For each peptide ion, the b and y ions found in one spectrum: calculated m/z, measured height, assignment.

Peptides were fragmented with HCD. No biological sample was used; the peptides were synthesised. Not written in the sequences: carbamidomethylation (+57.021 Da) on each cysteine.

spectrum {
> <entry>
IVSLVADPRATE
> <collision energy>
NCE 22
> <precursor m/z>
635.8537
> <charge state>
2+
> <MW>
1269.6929
Mz:148.060 h:0.03 ion:y1+
Mz:213.160 h:0.81 ion:b2+
Mz:249.108 h:0.03 ion:y2+
Mz:300.192 h:0.45 ion:b3+
Mz:320.145 h:0.01 ion:y3+
Mz:413.276 h:0.44 ion:b4+
Mz:429.719 h:0.08 ion:y8++
Mz:476.246 h:0.01 ion:y4+
Mz:486.261 h:0.08 ion:y9++
Mz:511.803 h:0.01 ion:b10++
Mz:512.344 h:0.40 ion:b5+
Mz:529.777 h:0.23 ion:y10++
Mz:562.327 h:0.05 ion:b11++
Mz:573.299 h:1.00 ion:y5+
Mz:579.312 h:0.04 ion:y11++
Mz:583.381 h:0.12 ion:b6+
Mz:688.326 h:0.30 ion:y6+
Mz:698.408 h:0.12 ion:b7+
Mz:759.363 h:0.82 ion:y7+
Mz:858.432 h:0.46 ion:y8+
Mz:951.562 h:0.01 ion:b9+
Mz:971.516 h:0.10 ion:y9+
Mz:1022.599 h:0.01 ion:b10+
Mz:1058.548 h:0.62 ion:y10+
Mz:1123.647 h:0.01 ion:b11+
Mz:1157.616 h:0.02 ion:y11+
}

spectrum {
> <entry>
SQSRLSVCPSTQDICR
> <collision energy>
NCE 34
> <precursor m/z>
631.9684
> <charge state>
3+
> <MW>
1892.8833
Mz:175.119 h:0.47 ion:y1+
Mz:216.098 h:0.09 ion:b2+
Mz:230.119 h:0.10 ion:b4++
Mz:335.150 h:0.10 ion:y2+
Mz:448.234 h:0.42 ion:y3+
Mz:488.729 h:0.19 ion:y8++
Mz:563.261 h:0.28 ion:y4+
Mz:572.315 h:0.12 ion:b5+
Mz:659.347 h:0.36 ion:b6+
Mz:691.319 h:0.31 ion:y5+
Mz:758.416 h:0.69 ion:b7+
Mz:792.367 h:0.47 ion:y6+
Mz:839.904 h:0.17 ion:y14++
Mz:879.399 h:0.36 ion:y7+
Mz:918.446 h:0.38 ion:b8+
Mz:976.452 h:1.00 ion:y8+
Mz:1136.482 h:0.12 ion:y9+
}

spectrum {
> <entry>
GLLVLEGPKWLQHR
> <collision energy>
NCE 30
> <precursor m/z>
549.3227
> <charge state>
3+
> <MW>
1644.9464
Mz:171.113 h:0.24 ion:b2+
Mz:175.119 h:0.09 ion:y1+
Mz:220.622 h:0.01 ion:y3++
Mz:284.197 h:0.23 ion:b3+
Mz:312.178 h:0.04 ion:y2+
Mz:383.265 h:0.04 ion:b4+
Mz:434.251 h:0.01 ion:y6++
Mz:440.236 h:0.07 ion:y3+
Mz:482.777 h:0.05 ion:y7++
Mz:496.349 h:0.01 ion:b5+
Mz:511.288 h:0.32 ion:y8++
Mz:553.320 h:0.07 ion:y4+
Mz:575.809 h:0.26 ion:y9++
Mz:632.352 h:1.00 ion:y10++
Mz:681.886 h:0.97 ion:y11++
Mz:738.428 h:0.94 ion:y12++
Mz:867.495 h:0.01 ion:y6+
Mz:964.548 h:0.04 ion:y7+
Mz:1021.569 h:0.07 ion:y8+
Mz:1150.612 h:0.04 ion:y9+
Mz:1263.696 h:0.02 ion:y10+
}

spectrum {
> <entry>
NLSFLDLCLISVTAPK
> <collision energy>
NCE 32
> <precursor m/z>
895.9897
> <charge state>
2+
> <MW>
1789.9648
Mz:147.113 h:0.32 ion:y1+
Mz:228.134 h:1.00 ion:b2+
Mz:244.166 h:0.74 ion:y2+
Mz:315.166 h:0.27 ion:b3+
Mz:315.203 h:0.27 ion:y3+
Mz:416.250 h:0.33 ion:y4+
Mz:602.351 h:0.57 ion:y6+
Mz:715.435 h:0.28 ion:y7+
Mz:828.519 h:0.48 ion:y8+
Mz:988.550 h:0.65 ion:y9+
Mz:1216.661 h:0.79 ion:y11+
Mz:1276.661 h:0.28 ion:b11+
Mz:1329.745 h:0.29 ion:y12+
Mz:1476.777 h:0.30 ion:b13+
Mz:1476.813 h:0.30 ion:y13+
}

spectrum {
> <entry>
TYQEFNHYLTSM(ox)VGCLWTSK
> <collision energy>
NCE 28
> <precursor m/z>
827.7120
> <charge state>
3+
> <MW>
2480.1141
Mz:147.113 h:0.18 ion:y1+
Mz:234.145 h:0.16 ion:y2+
Mz:265.118 h:0.27 ion:b2+
Mz:335.193 h:0.22 ion:y3+
Mz:393.177 h:0.06 ion:b3+
Mz:521.272 h:0.20 ion:y4+
Mz:522.219 h:0.07 ion:b4+
Mz:542.230 h:0.04 ion:b8++
Mz:549.260 h:0.13 ion:y9++
Mz:592.776 h:0.06 ion:y10++
Mz:634.356 h:0.06 ion:y5+
Mz:649.296 h:0.04 ion:b10++
Mz:794.387 h:0.16 ion:y6+
Mz:851.408 h:1.00 ion:y7+
Mz:950.476 h:0.40 ion:y8+
Mz:980.458 h:0.14 ion:y16++
Mz:1044.979 h:0.20 ion:y17++
Mz:1083.453 h:0.06 ion:b8+
Mz:1097.512 h:0.06 ion:y9+
Mz:1109.009 h:0.30 ion:y18++
Mz:1184.544 h:0.14 ion:y10+
Mz:1196.537 h:0.21 ion:b9+
Mz:1285.592 h:0.19 ion:y11+
}

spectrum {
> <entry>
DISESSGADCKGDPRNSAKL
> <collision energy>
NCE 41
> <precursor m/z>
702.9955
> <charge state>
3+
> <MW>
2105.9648
Mz:132.102 h:0.03 ion:y1+
Mz:229.118 h:0.17 ion:b2+
Mz:260.197 h:0.07 ion:y2+
Mz:316.150 h:0.05 ion:b3+
Mz:393.235 h:0.07 ion:y7++
Mz:418.266 h:0.02 ion:y4+
Mz:532.225 h:0.01 ion:b5+
Mz:532.309 h:0.01 ion:y5+
Mz:543.307 h:0.04 ion:y10++
Mz:623.322 h:0.03 ion:y11++
Mz:680.836 h:0.01 ion:y12++
Mz:744.865 h:0.01 ion:y14++
Mz:785.463 h:1.00 ion:y7+
Mz:831.897 h:0.02 ion:y16++
Mz:939.934 h:0.01 ion:y18++
Mz:957.511 h:0.02 ion:y9+
Mz:1085.606 h:0.02 ion:y10+
Mz:1245.637 h:0.02 ion:y11+
Mz:1360.664 h:0.01 ion:y12+
}

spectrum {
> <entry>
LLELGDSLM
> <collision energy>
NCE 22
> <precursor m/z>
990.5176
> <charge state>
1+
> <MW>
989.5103
Mz:227.175 h:0.06 ion:b2+
Mz:263.142 h:0.01 ion:y2+
Mz:350.174 h:0.01 ion:y3+
Mz:356.218 h:0.25 ion:b3+
Mz:465.201 h:0.01 ion:y4+
Mz:469.302 h:0.18 ion:b4+
Mz:522.223 h:0.13 ion:y5+
Mz:526.324 h:0.11 ion:b5+
Mz:635.307 h:0.53 ion:y6+
Mz:641.350 h:0.36 ion:b6+
Mz:728.383 h:0.72 ion:b7+
Mz:764.349 h:0.32 ion:y7+
Mz:841.467 h:1.00 ion:b8+
Mz:877.434 h:0.02 ion:y8+
}

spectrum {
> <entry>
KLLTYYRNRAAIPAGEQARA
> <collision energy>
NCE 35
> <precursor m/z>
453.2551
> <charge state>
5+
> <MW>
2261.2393
Mz:223.130 h:0.05 ion:y4++
Mz:242.186 h:0.07 ion:b2+
Mz:246.156 h:0.35 ion:y2+
Mz:287.651 h:0.01 ion:y5++
Mz:316.162 h:0.01 ion:y6++
Mz:317.193 h:0.79 ion:y3+
Mz:355.270 h:0.02 ion:b3+
Mz:427.247 h:0.06 ion:b10+++
Mz:445.252 h:1.00 ion:y4+
Mz:450.926 h:0.20 ion:b11+++
Mz:488.621 h:0.97 ion:b12+++
Mz:520.972 h:0.16 ion:b13+++
Mz:544.651 h:0.11 ion:b14+++
Mz:563.658 h:0.11 ion:b15+++
Mz:574.294 h:0.07 ion:y5+
Mz:604.849 h:0.01 ion:b9++
Mz:606.672 h:0.02 ion:b16+++
Mz:631.316 h:0.11 ion:y6+
Mz:640.367 h:0.01 ion:b10++
Mz:675.886 h:0.08 ion:b11++
Mz:732.428 h:0.25 ion:b12++
Mz:780.954 h:0.14 ion:b13++
Mz:782.445 h:0.02 ion:b6+
Mz:816.473 h:0.02 ion:b14++
Mz:844.983 h:0.09 ion:b15++
}

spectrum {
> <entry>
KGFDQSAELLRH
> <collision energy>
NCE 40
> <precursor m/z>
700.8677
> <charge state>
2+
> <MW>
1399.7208
Mz:156.077 h:1.00 ion:y1+
Mz:186.124 h:0.29 ion:b2+
Mz:312.178 h:0.29 ion:y2+
Mz:333.192 h:0.44 ion:b3+
Mz:425.262 h:0.22 ion:y3+
Mz:432.198 h:0.02 ion:b8++
Mz:448.219 h:0.42 ion:b4+
Mz:538.346 h:0.41 ion:y4+
Mz:576.278 h:0.04 ion:b5+
Mz:623.333 h:0.09 ion:b11++
Mz:663.310 h:0.03 ion:b6+
Mz:667.389 h:0.23 ion:y5+
Mz:734.347 h:0.05 ion:b7+
Mz:738.426 h:0.39 ion:y6+
Mz:825.458 h:0.66 ion:y7+
Mz:863.389 h:0.10 ion:b8+
Mz:953.516 h:0.58 ion:y8+
Mz:976.473 h:0.06 ion:b9+
Mz:1068.543 h:0.33 ion:y9+
Mz:1089.557 h:0.06 ion:b10+
Mz:1215.612 h:0.12 ion:y10+
Mz:1272.633 h:0.40 ion:y11+
}

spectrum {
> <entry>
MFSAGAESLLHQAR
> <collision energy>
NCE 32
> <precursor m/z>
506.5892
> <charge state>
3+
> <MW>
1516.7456
Mz:175.119 h:0.29 ion:y1+
Mz:246.156 h:0.18 ion:y2+
Mz:256.140 h:0.09 ion:y4++
Mz:279.116 h:0.33 ion:b2+
Mz:312.682 h:0.05 ion:y5++
Mz:366.148 h:0.12 ion:b3+
Mz:369.224 h:0.05 ion:y6++
Mz:374.215 h:0.33 ion:y3+
Mz:412.741 h:0.19 ion:y7++
Mz:477.262 h:0.28 ion:y8++
Mz:511.274 h:1.00 ion:y4+
Mz:512.780 h:0.21 ion:y9++
Mz:541.291 h:0.73 ion:y10++
Mz:576.810 h:0.51 ion:y11++
Mz:620.326 h:0.96 ion:y12++
Mz:624.358 h:0.71 ion:y5+
Mz:693.860 h:0.24 ion:y13++
Mz:737.442 h:0.24 ion:y6+
Mz:824.474 h:0.62 ion:y7+
Mz:953.516 h:0.41 ion:y8+
Mz:1024.553 h:0.10 ion:y9+
Mz:1081.575 h:0.23 ion:y10+
Mz:1152.612 h:0.06 ion:y11+
}

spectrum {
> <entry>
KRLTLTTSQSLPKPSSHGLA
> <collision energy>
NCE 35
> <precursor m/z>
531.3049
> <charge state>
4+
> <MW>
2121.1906
Mz:143.105 h:0.03 ion:b2++
Mz:199.647 h:0.03 ion:b3++
Mz:203.139 h:0.21 ion:y2+
Mz:250.171 h:0.10 ion:b4++
Mz:260.160 h:0.06 ion:y3+
Mz:285.203 h:0.09 ion:b2+
Mz:306.713 h:0.28 ion:b5++
Mz:334.672 h:0.32 ion:y7++
Mz:357.237 h:0.16 ion:b6++
Mz:397.219 h:0.21 ion:y4+
Mz:398.287 h:0.06 ion:b3+
Mz:407.761 h:0.15 ion:b7++
Mz:447.246 h:0.46 ion:y9++
Mz:484.251 h:0.11 ion:y5+
Mz:499.335 h:0.25 ion:b4+
Mz:503.788 h:0.13 ion:y10++
Mz:515.306 h:0.20 ion:b9++
Mz:547.304 h:0.28 ion:y11++
Mz:558.822 h:0.35 ion:b10++
Mz:571.283 h:0.10 ion:y6+
Mz:576.000 h:0.07 ion:b16+++
Mz:611.333 h:0.25 ion:y12++
Mz:612.419 h:0.31 ion:b5+
Mz:615.364 h:0.15 ion:b11++
Mz:640.694 h:0.07 ion:b18+++
Mz:654.849 h:0.64 ion:y13++
Mz:668.336 h:1.00 ion:y7+
Mz:705.373 h:0.39 ion:y14++
Mz:755.897 h:0.17 ion:y15++
Mz:796.431 h:0.08 ion:y8+
Mz:893.484 h:0.66 ion:y9+
Mz:1006.568 h:0.04 ion:y10+
Mz:1093.600 h:0.09 ion:y11+
}